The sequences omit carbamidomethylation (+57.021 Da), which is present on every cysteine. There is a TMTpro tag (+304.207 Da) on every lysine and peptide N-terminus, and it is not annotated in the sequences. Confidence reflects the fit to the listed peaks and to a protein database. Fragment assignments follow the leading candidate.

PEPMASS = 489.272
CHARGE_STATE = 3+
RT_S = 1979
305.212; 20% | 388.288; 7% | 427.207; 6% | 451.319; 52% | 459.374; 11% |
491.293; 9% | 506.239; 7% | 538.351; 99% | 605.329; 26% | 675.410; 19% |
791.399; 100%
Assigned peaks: 451.319 is y1, 538.351 is y2, 675.410 is y3, 491.293 is b1, 791.399 is b4, 305.212 is whole tag
Plausible peptides: {"WNADHSK": "99%"}
Molecular formula: C53[13C]14H102N14[15N]4O18
From protein: Golgin subfamily A member 5 (GOLGA5, Q8TBA6)
Measured neutral mass: 1464.794 Da

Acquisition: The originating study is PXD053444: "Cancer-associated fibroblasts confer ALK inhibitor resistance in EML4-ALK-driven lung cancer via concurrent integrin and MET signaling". The sample under study is from Homo sapiens. Conditions of this sample: run type: fraction series; extract: whole proteome (no phospho-enrichment); tmt channels: vehicle (DMSO) or ALK inhibitor (AL1), monoculture or coculture with fibroblasts, 4 replicates each; fraction: 17. The protease used was trypsin. The peptides were measured on Q Exactive.